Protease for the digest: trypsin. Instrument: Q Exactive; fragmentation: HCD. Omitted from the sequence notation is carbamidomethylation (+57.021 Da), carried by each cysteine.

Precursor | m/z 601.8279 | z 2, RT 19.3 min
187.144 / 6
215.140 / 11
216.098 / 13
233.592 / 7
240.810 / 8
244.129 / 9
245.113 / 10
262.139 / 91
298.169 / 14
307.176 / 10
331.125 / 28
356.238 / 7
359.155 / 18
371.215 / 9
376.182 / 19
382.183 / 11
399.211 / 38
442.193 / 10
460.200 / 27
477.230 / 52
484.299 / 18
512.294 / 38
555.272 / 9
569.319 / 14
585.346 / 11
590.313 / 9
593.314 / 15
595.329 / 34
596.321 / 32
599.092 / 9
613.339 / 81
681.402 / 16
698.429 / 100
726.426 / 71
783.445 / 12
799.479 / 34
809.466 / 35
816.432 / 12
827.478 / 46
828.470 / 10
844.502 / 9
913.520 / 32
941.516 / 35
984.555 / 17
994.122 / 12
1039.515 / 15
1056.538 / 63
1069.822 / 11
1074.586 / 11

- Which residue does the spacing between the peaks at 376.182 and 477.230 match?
  Subtraction gives 101.048, which matches the residue mass of threonine (T) (101.048).

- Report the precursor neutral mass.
  1201.641 Da, i.e. (m/z − 1.00728) × 2.

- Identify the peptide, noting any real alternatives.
  RNQITITNDK
Confidence in the match: 99%

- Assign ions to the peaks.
  187.144,IT-CO internal
215.140,IT internal
216.098,TN internal
244.129,y2-H2O
245.113,y2-NH3
262.139,y2
298.169,b5-H2O²⁺
307.176,b5²⁺
331.125,TND internal
359.155,y3-NH3
371.215,a3
376.182,y3
382.183,b3-NH3
399.211,b3
460.200,y4-NH3
477.230,y4
484.299,a4
512.294,b4
585.346,a5
590.313,y5
593.314,p-NH3²⁺
595.329,b5-H2O
596.321,b5-NH3
613.339,b5
698.429,a6
726.426,b6
799.479,a7
809.466,b7-H2O
827.478,b7
913.520,a8
941.516,b8
1039.515,b9-NH3
1056.538,b9